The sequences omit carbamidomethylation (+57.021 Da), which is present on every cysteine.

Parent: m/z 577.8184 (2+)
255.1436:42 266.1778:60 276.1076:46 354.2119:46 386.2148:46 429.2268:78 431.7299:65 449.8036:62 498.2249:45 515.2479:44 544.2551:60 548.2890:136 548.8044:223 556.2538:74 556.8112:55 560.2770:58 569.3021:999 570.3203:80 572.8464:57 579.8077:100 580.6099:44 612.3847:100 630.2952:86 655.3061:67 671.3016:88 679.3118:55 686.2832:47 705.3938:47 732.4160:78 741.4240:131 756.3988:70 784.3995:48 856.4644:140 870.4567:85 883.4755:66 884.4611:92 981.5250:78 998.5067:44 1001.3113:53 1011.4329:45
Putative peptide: RGAEEQLVPR
Confidence in the match: very strong, 99%
Mods: none
Theoretical neutral mass: 1153.6204 Da
Explained intensity: 45%
Bonds covered: 7 of 9
Precursor neutral mass: 1153.622 Da
Order not fixed by the main ion series: G2-A3, P9-R10
Identified fragments:
y2-17	255.1436
y3-17	354.2119
precursor-17^2	569.3021
y5	612.3847
b6	671.3016
y6	741.4240
a7	756.3988
b7	784.3995
y7	870.4567
b8	883.4755
y9	998.5067

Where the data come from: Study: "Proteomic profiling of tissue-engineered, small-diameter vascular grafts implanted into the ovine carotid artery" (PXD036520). Source organism: Ovis aries. Cleavage enzyme: trypsin. Measured on timsTOF Pro.